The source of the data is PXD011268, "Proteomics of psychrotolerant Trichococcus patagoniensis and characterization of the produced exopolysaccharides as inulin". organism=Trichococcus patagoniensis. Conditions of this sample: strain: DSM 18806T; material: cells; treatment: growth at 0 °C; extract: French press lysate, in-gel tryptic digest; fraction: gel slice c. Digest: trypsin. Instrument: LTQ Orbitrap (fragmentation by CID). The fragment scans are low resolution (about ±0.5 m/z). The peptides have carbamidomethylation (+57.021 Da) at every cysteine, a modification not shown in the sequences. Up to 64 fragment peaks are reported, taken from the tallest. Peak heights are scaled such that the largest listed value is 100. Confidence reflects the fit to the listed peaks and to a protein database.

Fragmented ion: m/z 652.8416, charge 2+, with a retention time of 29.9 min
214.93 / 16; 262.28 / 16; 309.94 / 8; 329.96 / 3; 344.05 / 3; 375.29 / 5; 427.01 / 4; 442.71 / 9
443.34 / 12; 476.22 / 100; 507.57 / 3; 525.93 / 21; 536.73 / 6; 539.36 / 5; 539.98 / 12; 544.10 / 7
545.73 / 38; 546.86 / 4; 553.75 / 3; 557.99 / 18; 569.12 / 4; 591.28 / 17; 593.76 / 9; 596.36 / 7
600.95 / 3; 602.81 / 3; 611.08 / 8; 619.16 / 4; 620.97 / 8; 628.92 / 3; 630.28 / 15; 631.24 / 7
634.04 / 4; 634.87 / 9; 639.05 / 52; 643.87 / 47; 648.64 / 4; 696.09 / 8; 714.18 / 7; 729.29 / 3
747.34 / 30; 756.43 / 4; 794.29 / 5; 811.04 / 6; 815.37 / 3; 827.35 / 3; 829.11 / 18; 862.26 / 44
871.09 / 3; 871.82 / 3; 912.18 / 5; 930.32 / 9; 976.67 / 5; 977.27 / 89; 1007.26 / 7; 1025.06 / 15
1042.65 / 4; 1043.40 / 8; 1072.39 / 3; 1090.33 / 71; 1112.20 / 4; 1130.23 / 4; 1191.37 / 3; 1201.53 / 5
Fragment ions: b2 = 214.93; y2 = 262.28; y3 = 375.29; b4 = 443.34; y4 = 476.22; b5-H2O = 539.98; y10++ = 545.73; b5 = 557.99; y5 = 591.28; y11++ = 596.36; y6-H2O = 630.28; parent-H2O++ = 643.87; b7 = 714.18; y7-H2O = 729.29; y7 = 747.34; b8 = 829.11; y8 = 862.26; b9-H2O = 912.18; b9 = 930.32; y9 = 977.27; b10 = 1043.40; y10-H2O = 1072.39; y10 = 1090.33; y11 = 1191.37
What it could be:
1. LTIDDVGDTISR | secure, 99%
Modified residues: none
Protein match: ATP-dependent 6-phosphofructokinase (pfkA, A0A2T5ILH8)
Species: Trichococcus patagoniensis